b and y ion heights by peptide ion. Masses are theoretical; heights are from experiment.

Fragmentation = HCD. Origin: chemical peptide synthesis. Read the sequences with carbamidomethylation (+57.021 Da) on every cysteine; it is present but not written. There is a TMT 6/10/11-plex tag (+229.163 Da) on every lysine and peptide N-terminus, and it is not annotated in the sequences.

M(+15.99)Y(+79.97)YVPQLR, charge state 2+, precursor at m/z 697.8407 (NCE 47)
'175.119' '100' [y1]
'288.203' '23' [y2]
'377.206' '9' [b1]
'416.262' '4' [y3]
'513.314' '71' [y4]
'612.383' '9' [y5]
'620.235' '10' [b2]
'775.446' '7' [y6]
'783.299' '6' [b3]
'882.367' '3' [b4]
'1018.476' '6' [y7]

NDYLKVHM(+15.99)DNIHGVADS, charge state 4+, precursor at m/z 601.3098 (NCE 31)
'106.050' '34' [y1]
'221.077' '38' [y2]
'292.114' '13' [y3]
'391.182' '3' [y4]
'443.596' '28' [b7+++]
'448.204' '7' [y5]
'459.240' '37' [b2]
'492.608' '12' [b8+++]
'530.950' '13' [b9+++]
'537.730' '3' [y10++]
'546.826' '76' [b5++]
'568.964' '51' [b10+++]
'596.361' '96' [b6++]
'606.659' '68' [b11+++]
'622.303' '13' [b3]
'648.666' '9' [y15+++]
'652.345' '47' [b12+++]
'664.890' '26' [b7++]
'671.352' '100' [b13+++]
'698.347' '5' [y7]
'704.375' '43' [b14+++]
'728.054' '37' [b15+++]
'735.387' '3' [b4]
'738.408' '3' [b8++]
'766.396' '59' [b16+++]
'795.921' '7' [b9++]
'812.390' '5' [y8]
'834.422' '3' [y13++]
'852.943' '17' [b10++]
'909.485' '34' [b11++]
'927.417' '11' [y9]
'1074.452' '11' [y10]
'1211.511' '3' [y11]

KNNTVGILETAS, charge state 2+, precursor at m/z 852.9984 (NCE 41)
'177.087' '2' [y2]
'536.829' '100' [b6++]
'587.428' '4' [b1]
'593.371' '32' [b7++]
'649.913' '10' [b8++]
'701.471' '2' [b2]
'714.435' '5' [b9++]
'815.514' '4' [b3]
'916.562' '5' [b4]
'1015.630' '3' [b5]
'1072.651' '8' [b6]
'1185.736' '2' [b7]

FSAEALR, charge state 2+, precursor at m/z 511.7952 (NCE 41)
'175.119' '96' [y1]
'288.203' '6' [y2]
'359.240' '34' [y3]
'377.239' '17' [b1]
'464.271' '21' [b2]
'488.283' '4' [y4]
'535.308' '36' [b3]
'559.320' '6' [y5]
'646.352' '23' [y6]
'664.350' '100' [b4]
'735.387' '49' [b5]

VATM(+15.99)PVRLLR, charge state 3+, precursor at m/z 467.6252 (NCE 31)
'175.119' '100' [y1]
'288.203' '10' [y2]
'329.239' '24' [b1]
'377.258' '27' [y6++]
'400.276' '34' [b2]
'401.287' '29' [y3]
'500.794' '12' [b7++]
'501.323' '90' [b3]
'536.818' '12' [y9++]
'557.336' '12' [b8++]
'613.878' '29' [b9++]
'648.359' '29' [b4]
'753.509' '5' [y6]

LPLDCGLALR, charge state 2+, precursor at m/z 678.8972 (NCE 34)
'175.119' '18' [y1]
'288.203' '3' [y2]
'343.254' '89' [b1]
'507.774' '7' [y9++]
'529.346' '3' [y5]
'553.391' '3' [b3]
'668.418' '33' [b4]
'689.376' '51' [y6]
'804.403' '7' [y7]
'885.470' '10' [b6]
'917.487' '3' [y8]
'998.554' '6' [b7]
'1014.540' '100' [y9]
'1069.591' '11' [b8]
'1182.675' '4' [b9]

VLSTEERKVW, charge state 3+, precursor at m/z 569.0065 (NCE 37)
'205.097' '10' [y1]
'304.166' '5' [y2]
'329.239' '39' [b1]
'409.266' '23' [y4++]
'442.323' '27' [b2]
'473.787' '100' [y5++]
'522.798' '12' [b7++]
'529.355' '25' [b3]
'538.309' '2' [y6++]
'588.832' '3' [y7++]
'630.402' '26' [b4]
'632.348' '15' [y8++]
'661.423' '23' [y3]
'688.890' '39' [y9++]
'701.427' '1' [b8++]
'759.445' '52' [b5]
'817.525' '2' [y4]
'888.488' '14' [b6]
'946.567' '1' [y5]
'1044.589' '6' [b7]
'1075.610' '1' [y6]
'1176.657' '2' [y7]
'1263.689' '4' [y8]

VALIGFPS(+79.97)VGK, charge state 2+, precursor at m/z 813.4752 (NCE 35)
'329.239' '49' [b1]
'376.276' '24' [y1]
'400.276' '64' [b2]
'433.297' '32' [y2]
'513.360' '100' [b3]
'532.366' '19' [y3]
'626.444' '70' [b4]
'683.465' '53' [b5]
'796.417' '6' [y5]
'830.534' '58' [b6]
'1000.507' '4' [y7]

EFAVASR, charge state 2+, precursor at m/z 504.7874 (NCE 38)
'175.119' '100' [y1]
'262.151' '6' [y2]
'333.188' '9' [y3]
'359.213' '24' [b1]
'432.257' '7' [y4]
'503.294' '12' [y5]
'506.281' '24' [b2]
'577.318' '82' [b3]
'650.362' '37' [y6]
'676.387' '74' [b4]
'747.424' '45' [b5]
'834.456' '20' [b6]

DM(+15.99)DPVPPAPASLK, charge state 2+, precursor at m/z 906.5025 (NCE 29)
'345.197' '8' [b1]
'376.276' '20' [y1]
'489.360' '5' [y2]
'492.233' '4' [b2]
'505.316' '24' [y8++]
'576.392' '7' [y3]
'607.260' '75' [b3]
'647.429' '1' [y4]
'704.312' '3' [b4]
'744.482' '35' [y5]
'803.381' '59' [b5]
'815.519' '6' [y6]
'900.433' '3' [b6]
'912.572' '11' [y7]
'1009.624' '100' [y8]
'1068.523' '6' [b8]
'1108.693' '1' [y9]
'1205.745' '38' [y10]
'1436.729' '2' [b12]

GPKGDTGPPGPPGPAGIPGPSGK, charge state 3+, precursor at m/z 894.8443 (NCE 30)
'309.195' '4' [y4++]
'337.705' '1' [y5++]
'376.276' '1' [y1]
'386.232' '21' [y6++]
'433.297' '2' [y2]
'442.774' '1' [y7++]
'457.279' '13' [b5++]
'507.803' '2' [b6++]
'520.329' '1' [y3]
'536.314' '7' [b7++]
'555.329' '2' [y10++]
'584.840' '19' [b8++]
'617.382' '6' [y4]
'632.367' '2' [y12++]
'633.366' '3' [b9++]
'661.877' '32' [b10++]
'674.403' '5' [y5]
'680.893' '36' [y13++]
'709.404' '1' [y14++]
'710.403' '18' [b11++]
'757.930' '2' [y15++]
'758.930' '2' [b12++]
'771.456' '100' [y6]
'787.441' '20' [b13++]
'806.456' '14' [y16++]
'834.967' '3' [y17++]
'835.967' '1' [b14++]
'871.486' '13' [b15++]
'884.540' '3' [y7]
'899.996' '35' [b16++]
'913.551' '6' [b5]
'941.562' '6' [y8]
'956.538' '70' [b17++]
'1012.599' '1' [y9]
'1014.598' '3' [b6]
'1033.575' '2' [b19++]
'1071.620' '12' [b7]
'1109.652' '7' [y10]
'1166.673' '4' [y11]
'1168.673' '3' [b8]
'1263.726' '19' [y12]
'1322.747' '21' [b10]
'1360.779' '4' [y13]
'1417.800' '3' [y14]
'1419.800' '1' [b11]
'1514.853' '3' [y15]
'1573.874' '2' [b13]
'1769.975' '1' [y18]
'1912.069' '3' [b17]

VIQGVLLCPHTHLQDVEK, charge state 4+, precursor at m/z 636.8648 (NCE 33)
'302.697' '1' [y3++]
'329.239' '8' [b1]
'376.276' '26' [y1]
'424.240' '2' [y5++]
'442.323' '13' [b2]
'445.912' '2' [y9+++]
'478.263' '10' [y10+++]
'505.318' '47' [y2]
'531.607' '8' [y11+++]
'549.311' '8' [y7++]
'566.662' '1' [b13+++]
'569.301' '4' [y12+++]
'570.381' '12' [b3]
'599.835' '11' [y8++]
'604.387' '22' [y3]
'606.996' '4' [y13+++]
'609.348' '3' [b14+++]
'627.403' '88' [b4]
'647.691' '13' [b15+++]
'668.365' '30' [y9++]
'716.891' '100' [y10++]
'719.414' '28' [y4]
'724.418' '4' [b11++]
'726.471' '85' [b5]
'792.948' '7' [b12++]
'796.906' '29' [y11++]
'839.555' '46' [b6]
'847.472' '11' [y5]
'849.490' '5' [b13++]
'853.448' '30' [y12++]
'909.990' '20' [y13++]
'913.519' '1' [b14++]
'952.639' '13' [b7]
'960.556' '7' [y6]
'971.033' '2' [b15++]
'988.035' '2' [y15++]
'1097.615' '7' [y7]
'1112.670' '3' [b8]
'1198.663' '4' [y8]